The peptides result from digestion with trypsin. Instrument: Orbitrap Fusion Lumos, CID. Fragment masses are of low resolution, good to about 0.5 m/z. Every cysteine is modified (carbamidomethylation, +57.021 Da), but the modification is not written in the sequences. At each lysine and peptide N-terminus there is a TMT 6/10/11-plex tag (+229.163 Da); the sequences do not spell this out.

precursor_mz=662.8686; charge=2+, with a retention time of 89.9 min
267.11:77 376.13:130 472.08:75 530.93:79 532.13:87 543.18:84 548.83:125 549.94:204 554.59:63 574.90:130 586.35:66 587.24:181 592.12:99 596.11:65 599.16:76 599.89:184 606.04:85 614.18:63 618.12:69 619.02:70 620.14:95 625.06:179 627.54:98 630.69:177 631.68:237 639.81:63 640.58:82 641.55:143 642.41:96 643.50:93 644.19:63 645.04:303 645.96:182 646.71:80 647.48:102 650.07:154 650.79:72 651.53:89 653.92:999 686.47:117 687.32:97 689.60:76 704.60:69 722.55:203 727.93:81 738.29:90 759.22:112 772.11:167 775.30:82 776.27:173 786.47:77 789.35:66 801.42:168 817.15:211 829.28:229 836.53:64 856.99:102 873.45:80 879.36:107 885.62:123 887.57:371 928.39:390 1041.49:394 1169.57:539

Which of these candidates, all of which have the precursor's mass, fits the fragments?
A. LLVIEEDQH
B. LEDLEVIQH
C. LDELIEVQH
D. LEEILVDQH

Option B. The counts of b and y ions that match are 2 for A, 8 for B, 5 for C and 3 for D.

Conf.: 0.99
Labelled peaks: y_2-NH3 267.11 | b_2 472.08 | b_3 587.24 | parent-H2O++ 653.92 | y_6 738.29 | b_5 829.28 | b_6 928.39 | b_7 1041.49 | b_8 1169.57